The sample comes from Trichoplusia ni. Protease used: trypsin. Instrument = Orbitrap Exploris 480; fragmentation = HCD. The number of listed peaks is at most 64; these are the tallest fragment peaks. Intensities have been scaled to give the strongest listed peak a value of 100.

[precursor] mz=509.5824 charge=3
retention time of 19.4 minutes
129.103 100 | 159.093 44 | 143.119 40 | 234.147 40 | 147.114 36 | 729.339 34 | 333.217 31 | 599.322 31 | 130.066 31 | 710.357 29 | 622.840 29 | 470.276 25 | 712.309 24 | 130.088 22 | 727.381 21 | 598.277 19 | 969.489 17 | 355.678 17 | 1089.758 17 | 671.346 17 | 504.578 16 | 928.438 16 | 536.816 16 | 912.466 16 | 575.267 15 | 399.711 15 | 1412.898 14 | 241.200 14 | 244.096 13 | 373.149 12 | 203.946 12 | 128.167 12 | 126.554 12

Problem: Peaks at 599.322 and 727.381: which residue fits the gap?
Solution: The observed gap, 128.059, agrees with the residue mass of glutamine (Q), 128.059.

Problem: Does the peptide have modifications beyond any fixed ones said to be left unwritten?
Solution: No, none.

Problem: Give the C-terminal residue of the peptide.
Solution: Lysine, K.

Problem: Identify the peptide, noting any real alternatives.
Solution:
1. KNEWGNAQEHVSK [99%]

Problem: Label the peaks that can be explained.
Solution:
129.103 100 y1-H2O | 159.093 44 imm. W | 143.119 40 ? | 234.147 40 y2 | 147.114 36 y1 | 729.339 34 b6 | 333.217 31 y3 | 599.322 31 y5 | 130.066 31 ? | 710.357 29 y6-NH3 | 622.840 29 ? | 470.276 25 y4 | 712.309 24 b6-NH3 | 130.088 22 y1-NH3 | 727.381 21 y6 | 598.277 19 ? | 969.489 17 y9 | 355.678 17 y6-NH3 2+ | 1089.758 17 ? | 671.346 17 ? | 504.578 16 ? | 928.438 16 b8 | 536.816 16 ? | 912.466 16 y8 | 575.267 15 ? | 399.711 15 y7 2+ | 1412.898 14 ? | 241.200 14 ? | 244.096 13 int(NE) | 373.149 12 ? | 203.946 12 ? | 128.167 12 ? | 126.554 12 ?

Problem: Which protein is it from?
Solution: Titin isoform X1 (LOC113495447, A0A7E5VNR1), residues 310 to 322.